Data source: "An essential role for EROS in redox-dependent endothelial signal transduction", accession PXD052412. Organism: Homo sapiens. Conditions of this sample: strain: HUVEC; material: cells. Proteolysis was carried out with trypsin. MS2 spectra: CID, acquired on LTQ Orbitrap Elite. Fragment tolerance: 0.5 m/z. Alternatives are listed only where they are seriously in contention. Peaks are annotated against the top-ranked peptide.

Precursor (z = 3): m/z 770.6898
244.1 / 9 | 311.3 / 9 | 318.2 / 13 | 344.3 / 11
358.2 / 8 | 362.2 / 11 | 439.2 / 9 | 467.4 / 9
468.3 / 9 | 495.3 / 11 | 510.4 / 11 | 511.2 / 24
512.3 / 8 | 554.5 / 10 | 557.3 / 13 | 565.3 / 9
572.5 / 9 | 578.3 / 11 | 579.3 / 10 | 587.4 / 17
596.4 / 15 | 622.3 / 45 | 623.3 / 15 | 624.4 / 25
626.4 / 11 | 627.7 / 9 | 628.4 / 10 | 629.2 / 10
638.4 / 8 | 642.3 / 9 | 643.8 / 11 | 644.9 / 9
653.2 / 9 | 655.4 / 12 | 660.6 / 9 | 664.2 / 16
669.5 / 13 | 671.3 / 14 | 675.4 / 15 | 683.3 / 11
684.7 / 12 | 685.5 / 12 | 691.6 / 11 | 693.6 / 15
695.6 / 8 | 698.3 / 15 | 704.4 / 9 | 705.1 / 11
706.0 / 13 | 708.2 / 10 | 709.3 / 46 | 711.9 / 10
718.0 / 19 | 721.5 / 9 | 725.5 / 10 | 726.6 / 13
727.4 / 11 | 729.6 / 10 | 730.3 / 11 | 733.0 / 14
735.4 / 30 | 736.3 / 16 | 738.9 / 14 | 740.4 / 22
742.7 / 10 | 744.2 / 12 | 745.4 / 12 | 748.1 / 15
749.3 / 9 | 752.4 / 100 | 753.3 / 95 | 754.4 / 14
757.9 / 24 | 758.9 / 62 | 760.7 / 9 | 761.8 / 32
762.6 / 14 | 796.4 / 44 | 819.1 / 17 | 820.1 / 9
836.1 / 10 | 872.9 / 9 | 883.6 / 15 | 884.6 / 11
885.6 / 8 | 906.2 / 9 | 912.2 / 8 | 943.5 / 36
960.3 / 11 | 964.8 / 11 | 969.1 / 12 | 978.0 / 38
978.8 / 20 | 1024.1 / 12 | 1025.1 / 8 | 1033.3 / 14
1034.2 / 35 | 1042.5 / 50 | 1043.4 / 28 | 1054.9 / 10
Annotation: [(1042.5, "y20++"), (709.3, "y7"), (622.3, "y6"), (796.4, "y8"), (978.0, "y19++"), (943.5, "y9"), (757.9, "b14++"), (565.3, "y5")]
Match: LLEGEDAHLSSSQFSSGSQ[Deamidated]SSR
Probability correct: 90%
Modified residues: deamidation on Q19 | Elemental formula: C94H148N28O40 | Calculated monoisotopic mass: 2309.0408 Da | Bond coverage: 7 of 21 | Source protein: Keratin, type I cytoskeletal 14 (KRT14, P02533) | Observed mass: 2309.048 Da